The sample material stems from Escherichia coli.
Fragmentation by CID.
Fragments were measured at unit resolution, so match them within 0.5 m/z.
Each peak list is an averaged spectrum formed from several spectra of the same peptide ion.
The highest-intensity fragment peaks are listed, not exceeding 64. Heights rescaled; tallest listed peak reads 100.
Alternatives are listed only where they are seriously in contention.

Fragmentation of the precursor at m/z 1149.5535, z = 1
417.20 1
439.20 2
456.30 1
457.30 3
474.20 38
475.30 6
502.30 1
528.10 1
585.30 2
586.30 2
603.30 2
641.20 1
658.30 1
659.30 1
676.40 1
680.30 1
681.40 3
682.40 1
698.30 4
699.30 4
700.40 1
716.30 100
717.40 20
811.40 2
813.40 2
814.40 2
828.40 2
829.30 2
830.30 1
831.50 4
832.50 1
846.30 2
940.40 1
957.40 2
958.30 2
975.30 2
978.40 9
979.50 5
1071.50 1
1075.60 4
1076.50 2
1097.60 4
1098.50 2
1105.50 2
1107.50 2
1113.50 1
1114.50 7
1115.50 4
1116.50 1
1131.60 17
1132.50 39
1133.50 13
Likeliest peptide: GNFDLEGLER
Reliability: 0.99
Modifications: none
Matched intensity: 71%
Species: Escherichia coli
Assigned peaks: y6 at 716.30, p-NH3 at 1132.50, y4 at 474.20, y6 13C at 717.40, p-H2O at 1131.60, y8 at 978.40, y4 13C at 475.30, y8 13C at 979.50, y5 at 603.30